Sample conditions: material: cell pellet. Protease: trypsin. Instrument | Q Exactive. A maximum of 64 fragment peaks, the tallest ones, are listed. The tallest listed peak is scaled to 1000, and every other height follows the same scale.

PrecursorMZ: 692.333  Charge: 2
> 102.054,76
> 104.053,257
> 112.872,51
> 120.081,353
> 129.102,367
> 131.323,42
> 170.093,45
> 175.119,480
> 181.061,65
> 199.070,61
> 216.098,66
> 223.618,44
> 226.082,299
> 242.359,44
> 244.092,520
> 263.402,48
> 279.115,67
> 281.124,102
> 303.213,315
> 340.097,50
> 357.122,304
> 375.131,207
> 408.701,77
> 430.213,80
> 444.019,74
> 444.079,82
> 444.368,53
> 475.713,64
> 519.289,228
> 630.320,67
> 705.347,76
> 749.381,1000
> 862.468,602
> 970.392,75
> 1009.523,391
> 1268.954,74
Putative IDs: {"ENMFITESEKR": 0.99}
Modified residues: none
Calculated mass: 1382.6500 Da
Observed mass: 1382.651 Da
Fragment assignments:
> 102.054,76 = a1
> 104.053,257 = imm(M)
> 112.872,51 = unassigned
> 120.081,353 = imm(F)
> 129.102,367 = unassigned
> 131.323,42 = unassigned
> 170.093,45 = unassigned
> 175.119,480 = y1
> 181.061,65 = unassigned
> 199.070,61 = unassigned
> 216.098,66 = a2
> 223.618,44 = unassigned
> 226.082,299 = b2-18
> 242.359,44 = unassigned
> 244.092,520 = b2
> 263.402,48 = unassigned
> 279.115,67 = internal MF
> 281.124,102 = unassigned
> 303.213,315 = y2
> 340.097,50 = unassigned
> 357.122,304 = b3-18
> 375.131,207 = b3
> 408.701,77 = unassigned
> 430.213,80 = unassigned
> 444.019,74 = unassigned
> 444.079,82 = unassigned
> 444.368,53 = unassigned
> 475.713,64 = unassigned
> 519.289,228 = y4
> 630.320,67 = y5-18
> 705.347,76 = unassigned
> 749.381,1000 = y6
> 862.468,602 = y7
> 970.392,75 = unassigned
> 1009.523,391 = y8
> 1268.954,74 = unassigned